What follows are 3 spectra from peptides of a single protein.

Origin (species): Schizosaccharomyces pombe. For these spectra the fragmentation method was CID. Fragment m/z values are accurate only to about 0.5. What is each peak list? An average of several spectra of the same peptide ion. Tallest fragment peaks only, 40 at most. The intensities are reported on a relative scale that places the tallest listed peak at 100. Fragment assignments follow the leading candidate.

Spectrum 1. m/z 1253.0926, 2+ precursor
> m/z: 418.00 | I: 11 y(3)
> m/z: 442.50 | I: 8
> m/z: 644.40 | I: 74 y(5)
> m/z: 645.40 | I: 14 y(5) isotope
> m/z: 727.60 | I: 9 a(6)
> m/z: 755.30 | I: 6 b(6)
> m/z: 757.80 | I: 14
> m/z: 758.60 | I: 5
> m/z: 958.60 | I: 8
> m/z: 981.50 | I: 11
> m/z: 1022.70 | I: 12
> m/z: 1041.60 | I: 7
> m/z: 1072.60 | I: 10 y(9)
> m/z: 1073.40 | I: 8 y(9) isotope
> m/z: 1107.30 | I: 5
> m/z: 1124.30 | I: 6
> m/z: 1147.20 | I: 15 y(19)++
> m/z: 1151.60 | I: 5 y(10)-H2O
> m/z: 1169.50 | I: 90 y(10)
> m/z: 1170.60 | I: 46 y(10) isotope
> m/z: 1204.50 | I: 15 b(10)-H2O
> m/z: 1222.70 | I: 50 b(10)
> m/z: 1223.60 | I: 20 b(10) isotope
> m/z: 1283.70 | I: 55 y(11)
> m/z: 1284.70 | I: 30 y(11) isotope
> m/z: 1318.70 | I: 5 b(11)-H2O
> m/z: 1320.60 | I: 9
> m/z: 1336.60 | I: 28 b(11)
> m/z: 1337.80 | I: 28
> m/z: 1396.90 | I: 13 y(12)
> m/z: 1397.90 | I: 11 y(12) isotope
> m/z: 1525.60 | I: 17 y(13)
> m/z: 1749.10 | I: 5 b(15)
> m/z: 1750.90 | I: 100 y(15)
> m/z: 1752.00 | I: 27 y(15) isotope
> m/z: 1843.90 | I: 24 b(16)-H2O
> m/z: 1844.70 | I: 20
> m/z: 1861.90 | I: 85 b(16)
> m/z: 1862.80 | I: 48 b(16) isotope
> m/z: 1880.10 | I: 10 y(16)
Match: VLYSYEPQEINPGEEIPENER
ID confidence: confident, 99%

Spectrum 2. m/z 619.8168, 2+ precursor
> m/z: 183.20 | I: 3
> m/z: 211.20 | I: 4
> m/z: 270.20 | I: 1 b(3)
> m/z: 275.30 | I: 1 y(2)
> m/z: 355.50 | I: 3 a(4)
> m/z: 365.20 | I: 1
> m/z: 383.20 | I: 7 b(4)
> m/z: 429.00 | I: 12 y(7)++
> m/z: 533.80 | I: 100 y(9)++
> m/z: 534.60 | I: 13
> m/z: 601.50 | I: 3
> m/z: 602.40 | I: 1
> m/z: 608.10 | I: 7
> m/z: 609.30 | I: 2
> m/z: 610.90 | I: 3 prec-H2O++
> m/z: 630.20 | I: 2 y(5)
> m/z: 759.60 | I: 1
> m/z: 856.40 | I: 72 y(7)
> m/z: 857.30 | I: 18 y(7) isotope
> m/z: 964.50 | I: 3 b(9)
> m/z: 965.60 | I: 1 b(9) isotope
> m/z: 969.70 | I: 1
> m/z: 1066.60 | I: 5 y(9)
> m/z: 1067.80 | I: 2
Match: TAPIPEPEEQK
ID confidence: confident, 99%

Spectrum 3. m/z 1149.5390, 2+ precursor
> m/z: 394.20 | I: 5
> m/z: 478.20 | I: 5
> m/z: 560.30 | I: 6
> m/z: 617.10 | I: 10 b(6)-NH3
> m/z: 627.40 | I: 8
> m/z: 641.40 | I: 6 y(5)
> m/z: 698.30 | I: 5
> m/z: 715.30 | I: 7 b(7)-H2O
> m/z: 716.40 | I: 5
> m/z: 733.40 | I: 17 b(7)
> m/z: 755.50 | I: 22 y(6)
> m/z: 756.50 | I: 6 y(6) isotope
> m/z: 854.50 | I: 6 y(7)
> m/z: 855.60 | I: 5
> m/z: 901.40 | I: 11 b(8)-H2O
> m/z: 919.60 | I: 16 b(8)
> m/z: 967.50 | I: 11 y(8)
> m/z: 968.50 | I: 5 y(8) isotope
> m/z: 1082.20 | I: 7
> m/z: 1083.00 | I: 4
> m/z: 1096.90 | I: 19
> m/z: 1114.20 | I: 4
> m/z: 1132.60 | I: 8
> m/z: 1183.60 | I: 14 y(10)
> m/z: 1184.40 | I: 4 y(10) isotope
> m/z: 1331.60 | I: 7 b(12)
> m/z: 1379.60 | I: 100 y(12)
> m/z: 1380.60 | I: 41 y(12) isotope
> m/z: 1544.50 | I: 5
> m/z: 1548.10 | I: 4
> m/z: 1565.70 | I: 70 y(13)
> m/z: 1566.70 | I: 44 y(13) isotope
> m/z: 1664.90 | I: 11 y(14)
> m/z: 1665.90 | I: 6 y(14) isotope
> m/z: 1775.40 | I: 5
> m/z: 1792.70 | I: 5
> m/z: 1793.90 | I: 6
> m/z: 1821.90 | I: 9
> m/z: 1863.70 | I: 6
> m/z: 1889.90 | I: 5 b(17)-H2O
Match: TM[+15.9949]DAAQVWPVTDLVNYSSER
ID confidence: confident, 99%

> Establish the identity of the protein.
Actin cytoskeleton-regulatory complex protein sla1 (sla1, O13736).

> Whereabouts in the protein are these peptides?
VLYSYEPQEINPGEEIPENER (12-32), TMDAAQVWPVTDLVNYSSER (381-400), TAPIPEPEEQK (984-994).

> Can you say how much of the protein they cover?
Covered residues: 52/1420 (4%).